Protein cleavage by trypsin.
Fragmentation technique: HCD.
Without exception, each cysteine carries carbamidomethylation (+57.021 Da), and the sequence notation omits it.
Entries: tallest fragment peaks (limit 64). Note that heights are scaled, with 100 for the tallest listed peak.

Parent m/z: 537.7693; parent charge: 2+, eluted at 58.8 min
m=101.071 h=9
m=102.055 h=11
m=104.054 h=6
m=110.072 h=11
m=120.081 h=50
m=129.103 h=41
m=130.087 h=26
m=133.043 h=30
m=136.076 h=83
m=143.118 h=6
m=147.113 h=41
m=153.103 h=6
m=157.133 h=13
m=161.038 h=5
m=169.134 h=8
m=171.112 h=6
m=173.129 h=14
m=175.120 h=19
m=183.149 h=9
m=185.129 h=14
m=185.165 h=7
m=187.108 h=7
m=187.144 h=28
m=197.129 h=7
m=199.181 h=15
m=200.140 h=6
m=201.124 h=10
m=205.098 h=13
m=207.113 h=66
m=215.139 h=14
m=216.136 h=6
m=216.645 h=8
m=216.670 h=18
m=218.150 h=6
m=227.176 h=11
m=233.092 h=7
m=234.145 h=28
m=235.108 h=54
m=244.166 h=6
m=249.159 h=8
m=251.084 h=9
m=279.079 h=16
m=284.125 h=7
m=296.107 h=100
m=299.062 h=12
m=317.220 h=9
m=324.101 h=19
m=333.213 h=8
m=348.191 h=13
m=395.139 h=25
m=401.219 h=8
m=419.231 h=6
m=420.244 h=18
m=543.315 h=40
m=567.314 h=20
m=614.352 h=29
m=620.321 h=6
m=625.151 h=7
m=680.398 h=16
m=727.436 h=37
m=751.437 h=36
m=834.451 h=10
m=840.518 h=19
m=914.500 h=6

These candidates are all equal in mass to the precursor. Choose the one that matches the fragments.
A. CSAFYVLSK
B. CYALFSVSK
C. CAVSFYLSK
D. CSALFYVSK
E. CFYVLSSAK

Option B. For the b and y ions, the match counts are 3 for A, 10 for B, 3 for C, 4 for D and 3 for E.

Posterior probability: 99%
Assigned peaks:
* 147.113 = y1 +K
* 234.145 = y2 +S
* 333.213 = y3 +V
* 420.244 = y4 +S
* 567.314 = y5 +F
* 680.398 = y6 +L
* 751.437 = y7 +A
* 914.500 = y8 +Y
* 324.101 = b2 +CY
* 395.139 = b3 +A
* 129.103 = y1-H2O
* 130.087 = y1-NH3
* 216.136 = y2-H2O
* 133.043 = a1
* 296.107 = a2
* 157.133 = int. AL-CO
* 185.129 = int. AL
* 187.108 = int. SV
* 207.113 = int. YA-CO
* 235.108 = int. YA
* 348.191 = int. YAL
* 419.231 = int. ALFS
* 120.081 = imm(F)
* 136.076 = imm(Y)